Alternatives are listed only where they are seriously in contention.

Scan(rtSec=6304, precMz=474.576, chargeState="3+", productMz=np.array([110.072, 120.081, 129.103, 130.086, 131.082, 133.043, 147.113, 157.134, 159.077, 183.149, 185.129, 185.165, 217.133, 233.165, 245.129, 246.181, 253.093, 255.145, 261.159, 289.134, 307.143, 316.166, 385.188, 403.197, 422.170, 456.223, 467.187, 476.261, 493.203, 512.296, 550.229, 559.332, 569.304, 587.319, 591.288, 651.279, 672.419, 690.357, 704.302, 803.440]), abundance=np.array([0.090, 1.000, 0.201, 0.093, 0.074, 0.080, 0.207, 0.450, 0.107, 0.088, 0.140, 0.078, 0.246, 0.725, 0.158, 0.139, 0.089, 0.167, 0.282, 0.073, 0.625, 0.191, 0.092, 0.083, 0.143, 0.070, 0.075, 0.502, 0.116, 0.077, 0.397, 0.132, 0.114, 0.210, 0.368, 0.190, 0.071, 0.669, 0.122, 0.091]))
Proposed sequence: LPFASALATGADC(+57.02)K
Match probability: 98%
Modified residues: carbamidomethylation on C13
Monoisotopic mass: 1420.7021 Da
Backbone bonds with an ion: 7 of 13
Observed mass: 1420.706 Da
Fragment assignments:
  120.08 immonium F
  129.10 y1-H2O
  130.09 y1-NH3
  133.04 immonium C(cam)
  147.11 y1
  183.15 a2
  289.13 y2-H2O
  307.14 y2
  316.17 internal PFA
  403.20 internal PFAS
  422.17 y3
  493.20 y4
  550.23 y5
  569.30 b6-H2O
  587.32 b6
  651.28 y6
  704.30 y7-H2O

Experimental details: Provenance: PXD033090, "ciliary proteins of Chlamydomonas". The specimen is from Chlamydomonas reinhardtii. Conditions of this sample: strain: 21gr (CC-1690, mt+); genotype: wild type; material: cilia. The peptides result from digestion with trypsin. Spectra were acquired by HCD fragmentation; the instrument was Q Exactive HF.